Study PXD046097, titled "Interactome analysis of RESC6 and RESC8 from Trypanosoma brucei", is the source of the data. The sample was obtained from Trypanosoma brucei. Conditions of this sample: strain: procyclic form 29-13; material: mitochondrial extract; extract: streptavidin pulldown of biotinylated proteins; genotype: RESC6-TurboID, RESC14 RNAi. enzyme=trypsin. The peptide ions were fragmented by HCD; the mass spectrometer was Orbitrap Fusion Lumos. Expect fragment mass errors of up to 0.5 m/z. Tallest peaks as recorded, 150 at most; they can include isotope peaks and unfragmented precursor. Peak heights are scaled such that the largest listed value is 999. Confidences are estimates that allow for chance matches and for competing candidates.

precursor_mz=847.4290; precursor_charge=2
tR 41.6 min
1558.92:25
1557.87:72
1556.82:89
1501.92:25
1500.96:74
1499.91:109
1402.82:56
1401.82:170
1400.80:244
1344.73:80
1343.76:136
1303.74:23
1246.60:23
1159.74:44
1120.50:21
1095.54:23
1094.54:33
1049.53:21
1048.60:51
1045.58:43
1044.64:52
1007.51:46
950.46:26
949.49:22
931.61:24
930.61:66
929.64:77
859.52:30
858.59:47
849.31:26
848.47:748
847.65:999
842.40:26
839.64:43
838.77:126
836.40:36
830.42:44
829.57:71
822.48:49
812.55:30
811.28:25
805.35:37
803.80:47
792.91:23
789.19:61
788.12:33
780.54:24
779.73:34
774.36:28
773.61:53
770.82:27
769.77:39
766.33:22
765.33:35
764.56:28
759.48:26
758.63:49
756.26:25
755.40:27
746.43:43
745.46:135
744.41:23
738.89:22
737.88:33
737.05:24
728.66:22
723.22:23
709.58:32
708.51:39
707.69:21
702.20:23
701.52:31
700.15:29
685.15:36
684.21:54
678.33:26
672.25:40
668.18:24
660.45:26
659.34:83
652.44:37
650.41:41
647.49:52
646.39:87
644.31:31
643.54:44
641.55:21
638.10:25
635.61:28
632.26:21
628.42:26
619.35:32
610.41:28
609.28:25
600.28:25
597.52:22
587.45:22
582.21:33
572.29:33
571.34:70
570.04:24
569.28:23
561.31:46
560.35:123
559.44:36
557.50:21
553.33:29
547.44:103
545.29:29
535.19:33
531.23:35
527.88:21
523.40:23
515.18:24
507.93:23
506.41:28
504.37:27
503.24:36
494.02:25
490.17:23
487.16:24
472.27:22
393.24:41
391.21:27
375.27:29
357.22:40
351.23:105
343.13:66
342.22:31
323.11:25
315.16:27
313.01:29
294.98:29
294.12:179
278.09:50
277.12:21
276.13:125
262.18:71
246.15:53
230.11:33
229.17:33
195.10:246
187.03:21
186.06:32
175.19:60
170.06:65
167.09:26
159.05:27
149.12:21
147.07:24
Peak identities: [(167.09, "a2"), (175.19, "y1"), (195.10, "b2"), (262.18, "y2"), (276.13, "b3-H2O"), (294.12, "b3"), (351.23, "b4"), (391.21, "y3"), (472.27, "y4-H2O"), (547.44, "y5"), (628.42, "y6-H2O"), (632.26, "b7-H2O"), (646.39, "y6"), (650.41, "b7"), (745.46, "y7"), (746.43, "y7 M+1"), (765.33, "b8"), (766.33, "b8 M+1"), (836.40, "b9"), (838.77, "p-H2O²⁺"), (858.59, "y8"), (859.52, "y8 M+1"), (929.64, "y9"), (949.49, "b10"), (1044.64, "y10"), (1045.58, "y10 M+1"), (1048.60, "b11"), (1049.53, "b11 M+1"), (1159.74, "y11"), (1246.60, "y12"), (1303.74, "b14"), (1343.76, "y13"), (1344.73, "y13 M+1"), (1400.80, "y14"), (1401.82, "y14 M+1"), (1499.91, "y15"), (1500.96, "y15 M+1"), (1556.82, "y16"), (1557.87, "y16 M+1")]
Candidate peptides: {"HGVGPSDDALVVGVESR": 0.99}
Mods: none
Monoisotopic mass: 1692.8431 Da
Share of listed intensity explained: 35%
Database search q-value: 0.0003
Precursor neutral mass: 1692.843 Da